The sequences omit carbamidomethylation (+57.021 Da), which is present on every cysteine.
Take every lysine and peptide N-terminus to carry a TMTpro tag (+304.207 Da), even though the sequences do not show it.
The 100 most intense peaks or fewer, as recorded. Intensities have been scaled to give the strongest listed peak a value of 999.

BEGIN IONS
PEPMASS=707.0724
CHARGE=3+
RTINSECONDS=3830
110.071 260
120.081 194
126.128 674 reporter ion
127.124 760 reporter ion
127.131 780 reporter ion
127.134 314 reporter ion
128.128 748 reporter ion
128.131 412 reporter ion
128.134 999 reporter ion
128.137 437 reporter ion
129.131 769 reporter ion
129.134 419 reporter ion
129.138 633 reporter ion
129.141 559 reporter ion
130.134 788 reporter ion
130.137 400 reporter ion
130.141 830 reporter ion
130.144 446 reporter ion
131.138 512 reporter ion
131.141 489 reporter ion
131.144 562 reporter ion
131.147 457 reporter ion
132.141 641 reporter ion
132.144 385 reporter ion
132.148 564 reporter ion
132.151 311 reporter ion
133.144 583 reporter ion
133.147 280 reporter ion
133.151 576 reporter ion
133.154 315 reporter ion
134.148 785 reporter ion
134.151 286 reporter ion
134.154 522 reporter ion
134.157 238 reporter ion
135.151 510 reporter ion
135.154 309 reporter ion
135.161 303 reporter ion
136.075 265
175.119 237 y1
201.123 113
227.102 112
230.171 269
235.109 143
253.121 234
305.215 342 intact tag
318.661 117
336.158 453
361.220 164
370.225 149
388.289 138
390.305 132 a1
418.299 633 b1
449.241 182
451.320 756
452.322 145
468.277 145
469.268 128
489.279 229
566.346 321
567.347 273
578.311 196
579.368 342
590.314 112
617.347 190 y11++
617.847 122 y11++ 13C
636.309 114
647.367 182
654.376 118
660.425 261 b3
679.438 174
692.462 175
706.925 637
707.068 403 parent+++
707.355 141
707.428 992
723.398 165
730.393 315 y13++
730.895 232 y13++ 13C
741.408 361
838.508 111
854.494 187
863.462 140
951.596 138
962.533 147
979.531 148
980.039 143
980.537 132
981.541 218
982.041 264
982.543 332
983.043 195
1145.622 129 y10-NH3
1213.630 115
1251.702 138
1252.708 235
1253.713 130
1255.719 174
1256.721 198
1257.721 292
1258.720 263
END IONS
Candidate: LLEPEAPGLCRPPLPR (0.99)
Matched intensity: 64% | Cleavages seen: 4 of 15 | From protein: Afadin (AFDN, P55196) | Protein positions: 1675-1690 | Organism: Homo sapiens | Measured neutral mass: 2118.195 Da

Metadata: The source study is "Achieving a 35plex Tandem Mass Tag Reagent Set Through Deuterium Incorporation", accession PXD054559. This sample is of Homo sapiens origin. The sample: material: cells. Proteins were proteolysed with trypsin. Ions fragmented via HCD.